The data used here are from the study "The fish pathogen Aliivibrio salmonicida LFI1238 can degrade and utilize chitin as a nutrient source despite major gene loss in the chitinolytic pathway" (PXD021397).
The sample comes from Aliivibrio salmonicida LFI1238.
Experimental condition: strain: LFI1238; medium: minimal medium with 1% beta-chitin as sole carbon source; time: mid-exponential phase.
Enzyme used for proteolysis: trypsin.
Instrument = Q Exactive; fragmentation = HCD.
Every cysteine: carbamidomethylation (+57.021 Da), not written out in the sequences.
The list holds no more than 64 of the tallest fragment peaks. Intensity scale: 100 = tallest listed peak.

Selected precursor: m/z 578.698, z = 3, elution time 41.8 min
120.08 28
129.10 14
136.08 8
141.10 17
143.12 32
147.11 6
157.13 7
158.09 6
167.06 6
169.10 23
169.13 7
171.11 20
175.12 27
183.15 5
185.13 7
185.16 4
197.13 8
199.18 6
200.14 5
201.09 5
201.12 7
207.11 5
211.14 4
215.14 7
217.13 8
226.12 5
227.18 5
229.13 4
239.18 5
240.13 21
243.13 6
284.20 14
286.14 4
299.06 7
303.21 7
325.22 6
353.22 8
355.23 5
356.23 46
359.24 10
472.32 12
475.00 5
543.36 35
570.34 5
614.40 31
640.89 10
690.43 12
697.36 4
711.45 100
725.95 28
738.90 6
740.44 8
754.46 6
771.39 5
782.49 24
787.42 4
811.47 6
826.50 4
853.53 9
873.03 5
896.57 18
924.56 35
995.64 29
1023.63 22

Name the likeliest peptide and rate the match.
{"GILAVSRGGLVPAAILAR": "almost certain"}

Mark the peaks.
711.45 (y7) | 356.23 (y7 2+) | 924.56 (b10) | 543.36 (y5) | 143.12 (a2) | 614.40 (y6) | 995.64 (a11) | 725.95 (y15 2+) | 175.12 (y1) | 782.49 (y16 2+) | 169.10 (internal PA) | 1023.63 (b11) | 240.13 (internal PAA) | 171.11 (b2) | 896.57 (a10) | 141.10 (internal PA-CO) | 284.20 (b3) | 690.43 (y14 2+) | 472.32 (y4) | 640.89 (y13 2+) | 359.24 (y3) | 353.22 (internal PAAI) | 197.13 (internal VP) | 157.13 (internal LA-CO) | 185.13 (internal LA) | 169.13 (internal VP-CO) | 754.46 (b8) | 811.47 (b9) | 199.18 (internal IL-CO) | 158.09 (y1-NH3) | 355.23 (b4) | 227.18 (internal IL) | 229.13 (y2-NH3)

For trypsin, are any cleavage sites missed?
Missed cleavages: 1; C-terminal to R7.

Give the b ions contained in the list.
b2, b3, b4, b8, b9, b10 and b11.

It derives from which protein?
Xanthine-guanine phosphoribosyltransferase (gpt, B6EIE9), residues 31 to 48.